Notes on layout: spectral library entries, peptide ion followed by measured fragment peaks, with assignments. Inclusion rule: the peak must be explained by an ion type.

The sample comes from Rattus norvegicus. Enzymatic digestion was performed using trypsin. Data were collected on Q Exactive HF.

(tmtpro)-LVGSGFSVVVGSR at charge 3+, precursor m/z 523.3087
120.081 100 immonium F
145.061 2 internal-GS
158.092 6 y1-NH3
159.113 13 internal-SV-CO
171.149 9 internal-VV-CO
175.119 13 y1
187.108 7 internal-SV
199.144 6 internal-VV
217.097 5 internal-FS-H2O
235.108 3 internal-FS
245.124 4 y2-NH3
262.151 3 y2
274.119 8 internal-SGF-H2O
286.176 5 internal-SVV
292.129 2 internal-SGF
302.145 10 y3-NH3
305.214 9 cleaved tag
319.172 28 y3
390.304 9 a1
401.214 8 y4-NH3
418.241 50 y4
418.298 45 b1
489.372 2 a2
500.282 3 y5-NH3
517.309 82 y5
517.365 31 b2
574.388 24 b3
616.377 33 y6
633.426 5 a4
643.410 13 b4-H2O
661.420 26 b4
685.400 3 y7-H2O
690.447 3 a5
700.431 21 b5-H2O
703.410 61 y7
718.442 81 b5
837.515 8 a6
850.478 7 y8
865.509 15 b6
889.487 2 y9-H2O
907.498 6 y9
924.547 2 a7
934.531 40 b7-H2O
952.542 19 b7
Confidence in the match: 99%

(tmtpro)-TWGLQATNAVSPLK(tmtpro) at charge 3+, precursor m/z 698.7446
157.097 5 internal-SP-CO
158.092 4 internal-NA-CO
185.092 10 internal-SP
186.087 8 internal-NA
216.098 7 internal-TN
269.124 12 internal-ATN-H2O
287.135 34 internal-ATN
305.214 9 cleaved tag
358.172 6 internal-ATNA
406.262 12 b1
451.320 56 y1
564.404 26 y2
592.342 13 b2
649.363 82 b3
661.456 100 y3
734.452 14 a4
748.488 80 y4
762.446 92 b4
847.557 16 y5
862.510 6 a5
890.505 61 b5
961.542 43 b6
1044.579 13 b7-H2O
1062.591 15 b7
1158.618 7 b8-H2O
1176.638 7 b8
1229.653 10 b9-H2O
1247.670 71 b9
Confidence in the match: 99%

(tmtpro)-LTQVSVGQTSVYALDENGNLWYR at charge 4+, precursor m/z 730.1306
136.076 100 immonium Y
159.092 19 immonium W
175.119 36 y1
305.214 47 cleaved tag
338.183 17 y2
390.304 27 a1
418.298 89 b1
501.336 45 b2-H2O
519.346 70 b2
524.263 21 y3
629.395 24 b3-H2O
637.346 16 y4
647.406 76 b3
746.474 28 b4
808.414 27 y6
815.494 54 b5-H2O
833.506 31 b5
922.453 30 y7
1051.495 29 y8
1166.523 38 y9
1279.607 18 y10
1350.645 21 y11
Confidence in the match: 99%

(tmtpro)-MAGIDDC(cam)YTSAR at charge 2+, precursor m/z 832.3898
112.087 3 immonium R-NH3
136.076 11 immonium Y
158.092 5 y1-NH3
175.119 23 y1
229.129 4 y2-NH3
246.156 4 y2
305.214 13 cleaved tag
316.161 5 y3-NH3
333.188 5 y3
408.260 9 a1
417.209 3 y4-NH3
434.235 4 y4
436.255 25 b1
507.292 10 b2
564.313 11 b3
597.298 6 y5
649.403 3 a4
677.397 14 b4
740.305 3 y6-NH3
757.329 100 y6
792.424 17 b5
855.335 5 y7-NH3
872.356 34 y7
907.450 28 b6
970.356 4 y8-NH3
987.382 5 y8
1039.486 3 a7
1067.482 14 b7
1100.466 4 y9
1157.489 21 y10
Confidence in the match: 99%